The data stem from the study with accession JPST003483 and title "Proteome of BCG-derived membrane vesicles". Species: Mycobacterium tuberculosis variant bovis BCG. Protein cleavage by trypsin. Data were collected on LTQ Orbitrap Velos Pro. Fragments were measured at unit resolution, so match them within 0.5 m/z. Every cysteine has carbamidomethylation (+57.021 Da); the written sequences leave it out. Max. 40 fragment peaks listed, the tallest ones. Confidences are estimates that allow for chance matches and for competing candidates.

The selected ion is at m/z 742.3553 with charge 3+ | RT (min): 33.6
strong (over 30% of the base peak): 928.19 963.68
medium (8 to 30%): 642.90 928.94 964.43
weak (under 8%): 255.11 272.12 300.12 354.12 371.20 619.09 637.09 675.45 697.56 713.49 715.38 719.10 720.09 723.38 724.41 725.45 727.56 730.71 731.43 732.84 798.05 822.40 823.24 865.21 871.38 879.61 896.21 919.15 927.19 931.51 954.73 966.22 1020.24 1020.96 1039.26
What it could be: {"WLAPYTGSAIAQHWM[+15.9949]YEGK": "very strong"}
Intensity explained: 68%
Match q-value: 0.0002
Organism: Mycobacterium tuberculosis
Neutral mass: 2224.044 Da
What each peak is: 272.12 -> a2 | 300.12 -> b2 | 371.20 -> b3 | 619.09 -> y16^3 | 642.90 -> y17^3 | 719.10 -> y12^2 | 879.61 -> y15^2 | 928.19 -> y16^2 | 963.68 -> y17^2 | 1020.24 -> y18^2